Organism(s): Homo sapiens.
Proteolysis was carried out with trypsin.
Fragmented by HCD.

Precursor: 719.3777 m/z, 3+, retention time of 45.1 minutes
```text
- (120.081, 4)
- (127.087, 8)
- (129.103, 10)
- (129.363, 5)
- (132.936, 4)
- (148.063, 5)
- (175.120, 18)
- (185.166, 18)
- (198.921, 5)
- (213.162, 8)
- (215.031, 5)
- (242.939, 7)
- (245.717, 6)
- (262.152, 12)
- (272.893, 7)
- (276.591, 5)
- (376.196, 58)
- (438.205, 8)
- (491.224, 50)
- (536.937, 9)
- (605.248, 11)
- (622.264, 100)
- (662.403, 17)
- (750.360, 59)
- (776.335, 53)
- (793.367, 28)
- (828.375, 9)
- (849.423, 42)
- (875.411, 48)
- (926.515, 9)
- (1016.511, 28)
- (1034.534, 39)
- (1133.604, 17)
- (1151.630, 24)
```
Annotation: 175.120 [y1] | 185.166 [int. VI-CO] | 213.162 [int. VI] | 262.152 [y2] | 376.196 [y3] | 491.224 [y4] | 622.264 [y5] | 750.360 [y6] | 849.423 [y7]
First choice: [+43.0058]-VLQAHISDTSVIVKMDNSR
Estimated confidence: leaning
Other contenders: VLQAHISDTSVIVK[+43.0058]MDNSR - doubtful
The fragments leave the site open.
Observed mass: 2155.111 Da